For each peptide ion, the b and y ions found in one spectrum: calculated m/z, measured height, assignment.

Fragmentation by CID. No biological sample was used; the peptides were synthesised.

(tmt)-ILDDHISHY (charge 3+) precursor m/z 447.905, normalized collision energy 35
182.081 14 y1+
319.140 3 y2+
328.661 21 y5++
343.254 4 b1+
386.175 100 y6++
406.172 14 y3+
412.229 28 b5++
456.338 1 b2+
468.771 11 b6++
500.230 1 y8++
512.287 6 b7++
519.256 16 y4+
571.365 79 b3+
580.817 35 b8++
686.392 17 b4+
823.451 3 b5+
936.535 3 b6+
1023.567 1 b7+

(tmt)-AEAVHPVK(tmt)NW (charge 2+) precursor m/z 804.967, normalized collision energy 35
301.207 6 b1+
430.250 26 b2+
436.763 2 y5++
501.287 36 b3+
505.293 2 y6++
554.827 4 y7++
590.345 2 y8++
600.355 68 b4+
645.900 39 b8++
654.867 3 y9++
676.398 17 y3+
702.922 92 b9++
737.414 58 b5+
775.466 13 y4+
834.467 2 b6+
872.519 100 y5+
933.536 7 b7+
1009.578 36 y6+
1108.646 9 y7+
1179.684 11 y8+
1290.793 2 b8+
1308.726 6 y9+

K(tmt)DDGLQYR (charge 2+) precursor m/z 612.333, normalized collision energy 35
175.119 2 y1+
338.182 3 y2+
376.190 4 y6++
379.716 2 b5++
466.241 1 y3+
473.292 52 b2+
525.277 2 b7++
579.325 100 y4+
588.319 72 b3+
636.346 95 y5+
645.341 5 b4+
751.373 54 y6+
758.425 11 b5+
886.483 17 b6+
1049.547 11 b7+

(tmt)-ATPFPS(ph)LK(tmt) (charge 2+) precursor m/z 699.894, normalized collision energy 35
301.207 36 b1+
376.276 78 y1+
377.209 19 y4++
402.255 100 b2+
489.360 97 y2+
499.308 6 b3+
549.794 6 y7++
646.376 99 b4+
656.358 73 y3+
743.429 7 b5+
753.411 28 y4+
900.479 48 y5+
910.427 7 b6+
997.532 47 y6+
1023.511 12 b7+
1098.580 12 y7+

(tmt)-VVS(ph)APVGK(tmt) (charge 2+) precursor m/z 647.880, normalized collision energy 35
315.213 2 y4++
329.239 36 b1+
376.276 17 y1+
428.307 37 b2+
433.297 18 y2+
434.231 7 y6++
532.366 5 y3+
595.305 3 b3+
629.418 100 y4+
666.343 8 b4+
700.456 86 y5+
763.395 1 b5+
862.464 6 b6+
867.454 14 y6+
919.485 5 b7+
966.522 10 y7+

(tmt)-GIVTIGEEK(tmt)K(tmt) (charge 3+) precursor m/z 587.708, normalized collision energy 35
287.192 9 b1+
367.270 39 y2++
376.276 24 y1+
400.276 24 b2+
431.792 100 y3++
496.313 6 y4++
499.344 18 b3+
524.824 24 y5++
581.366 45 y6++
600.392 21 b4+
631.890 33 y7++
681.424 42 y8++
693.424 24 b9++
713.476 12 b5+
733.534 9 y2+
737.966 15 y9++
770.497 9 b6+
899.540 48 b7+
1028.583 15 b8+
1048.640 15 y5+

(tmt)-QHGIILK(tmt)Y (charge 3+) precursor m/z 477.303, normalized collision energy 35
248.147 11 b2++
276.658 48 b3++
333.200 100 b4++
383.257 11 y4++
389.742 100 b5++
446.284 37 b6++
495.288 15 b2+
539.339 74 y2+
552.309 19 b3+
652.423 59 y3+
665.393 15 b4+
765.507 33 y4+
778.477 4 b5+

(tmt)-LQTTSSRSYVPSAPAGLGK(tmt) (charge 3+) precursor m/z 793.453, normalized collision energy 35
343.254 12 b1+
376.276 10 y1+
386.250 12 y6++
421.768 5 y7++
433.297 34 y2+
471.313 11 b2+
502.290 7 b7++
513.811 18 y9++
545.806 8 b8++
546.381 9 y3+
563.345 1 y10++
572.361 6 b3+
603.403 28 y4+
627.338 37 b9++
644.877 2 y11++
673.408 6 b4+
674.440 18 y5+
676.872 63 b10++
688.393 8 y12++
725.399 11 b11++
760.440 22 b5+
766.443 7 y13++
768.915 38 b12++
771.493 100 y6+
804.433 18 b13++
809.959 3 y14++
842.530 11 y7+
847.472 4 b6+
852.960 13 b14++
853.475 7 y15++
888.478 19 b15++
903.999 11 y16++
916.989 12 b16++
929.562 8 y8+
954.523 24 y17++
973.531 19 b17++
1002.042 7 b18++
1003.573 3 b7+
1018.552 51 y18++
1026.615 50 y9+
1090.605 2 b8+
1125.683 5 y10+
1253.669 5 b9+
1288.746 2 y11+
1352.737 27 b10+
1375.778 4 y12+
1536.822 2 b12+
1607.859 10 b13+

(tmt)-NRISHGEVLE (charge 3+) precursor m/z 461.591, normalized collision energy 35
148.060 6 y1+
261.145 6 y2+
342.172 1 y6++
419.248 1 b5++
447.759 1 b6++
512.280 6 b7++
561.815 82 b8++
618.357 100 b9++

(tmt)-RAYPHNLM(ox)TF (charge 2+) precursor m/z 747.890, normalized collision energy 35
267.134 3 y2+
386.271 13 b1+
414.169 18 y3+
427.745 12 b5++
438.208 1 y7++
457.308 9 b2+
484.767 69 b6++
527.253 31 y4+
541.309 79 b7++
555.258 4 y9++
614.827 100 b8++
620.372 91 b3+
641.296 4 y5+
665.350 94 b9++
717.424 47 b4+
778.355 9 y6+
854.483 32 b5+
875.408 51 y7+
968.526 16 b6+
1038.471 5 y8+
1081.610 11 b7+
1109.508 6 y9+
1228.646 1 b8+

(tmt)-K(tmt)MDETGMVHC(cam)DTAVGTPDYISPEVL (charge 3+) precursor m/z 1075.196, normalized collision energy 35
417.251 3 b3++
457.266 13 y4+
544.298 9 y5+
587.428 2 b1+
626.328 3 b7++
675.862 5 b8++
744.391 6 b9++
820.445 2 y7+
824.406 3 b10++
833.496 9 b3+
881.920 13 b11++
932.444 3 b12++
935.472 2 y8+
962.538 3 b4+
967.962 26 b13++
986.970 2 y18++
1017.497 47 b14++
1032.525 26 y9+
1046.007 6 b15++
1096.531 39 b16++
1133.573 2 y10+
1145.057 1 b17++
1190.594 10 y11+
1202.571 18 b18++
1251.648 2 b7+
1284.103 28 b19++
1289.662 3 y12+
1319.079 1 y24++
1340.645 100 b20++
1350.716 4 b8+
1360.699 2 y13+
1384.161 58 b21++
1461.747 1 y14+
1487.775 2 b9+
1497.208 5 b23++
1647.806 2 b10+
1762.833 2 b11+

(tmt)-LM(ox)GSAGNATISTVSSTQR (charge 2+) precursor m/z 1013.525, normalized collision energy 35
343.254 14 b1+
404.225 4 y3+
490.290 8 b2+
491.257 10 y4+
547.311 6 b3+
578.289 26 y5+
634.343 6 b4+
677.358 10 y6+
705.380 10 b5+
740.374 4 y15++
762.402 6 b6+
768.884 4 y16++
778.405 12 y7+
842.402 8 y17++
865.437 38 y8+
876.445 4 b7+
947.482 48 b8+
978.521 100 y9+
1048.529 10 b9+
1079.569 18 y10+
1150.606 10 y11+
1161.614 18 b10+
1248.646 8 b11+
1264.649 8 y12+
1321.671 20 y13+
1349.693 4 b12+
1392.708 12 y14+
1448.762 6 b13+
1479.740 4 y15+
1535.794 4 b14+
1536.761 18 y16+
1622.826 8 b15+
1683.797 8 y17+
1851.932 4 b17+

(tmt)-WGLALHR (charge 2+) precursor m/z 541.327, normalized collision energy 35
175.119 36 y1+
312.178 6 y2+
416.250 22 b1+
425.262 6 y3+
454.271 22 b6++
473.271 11 b2+
496.299 14 y4+
586.355 19 b3+
609.383 8 y5+
657.392 53 b4+
666.405 58 y6+
770.476 100 b5+
907.535 63 b6+

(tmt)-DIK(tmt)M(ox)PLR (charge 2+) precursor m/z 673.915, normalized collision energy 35
345.197 13 b1+
385.256 7 y3+
445.278 1 y5++
458.281 15 b2+
481.791 2 b4++
501.820 100 y6++
532.291 3 y4+
586.859 10 b6++
815.539 6 b3+
889.549 3 y5+
962.575 4 b4+
1002.633 6 y6+
1172.711 10 b6+